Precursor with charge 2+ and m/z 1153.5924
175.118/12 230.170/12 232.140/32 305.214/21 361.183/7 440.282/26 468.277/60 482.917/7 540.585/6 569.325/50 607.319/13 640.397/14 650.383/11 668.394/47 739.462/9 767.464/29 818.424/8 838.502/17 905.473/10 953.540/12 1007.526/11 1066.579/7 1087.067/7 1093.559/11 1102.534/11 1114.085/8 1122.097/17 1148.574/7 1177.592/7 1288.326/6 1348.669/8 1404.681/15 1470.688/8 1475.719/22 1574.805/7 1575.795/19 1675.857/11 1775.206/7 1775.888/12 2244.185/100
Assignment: (+304.21)-YTVVAGGNM(+15.99)STANLFVEGR (0.99)
Theoretical neutral mass: 2305.1697 Da; Precursor mass error: +0.2 ppm; Matched intensity: 57%; Backbone bonds with an ion: 11 of 18; From protein: Titin (Ttn, A2ASS6); Location: 3133-3151; Precursor neutral mass: 2305.170 Da; Order taken from the database: G6-N8, S10-L14, F15-V16
Marked peaks:
175.118: y1
232.140: y2
305.214: intact tag
361.183: y3
440.282: a1
468.277: b1
569.325: b2
607.319: y5
640.397: a3
650.383: b3-H2O
668.394: b3
739.462: a4
767.464: b4
838.502: b5
1066.579: b8
1093.559: y10
1404.681: y14-CH4SO
1475.719: y15-CH4SO

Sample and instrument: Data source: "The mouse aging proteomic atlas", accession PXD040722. Taxon: Mus musculus. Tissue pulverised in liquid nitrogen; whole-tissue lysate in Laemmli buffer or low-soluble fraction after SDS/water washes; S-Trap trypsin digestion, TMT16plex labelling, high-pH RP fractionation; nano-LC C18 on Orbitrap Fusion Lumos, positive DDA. The sample: strain: C57BL/6J; genotype: wild type; mixed in run: ages 6, 15, 24 and 30 months. The enzyme used for digestion was trypsin. Acquisition was done on Orbitrap Fusion Lumos.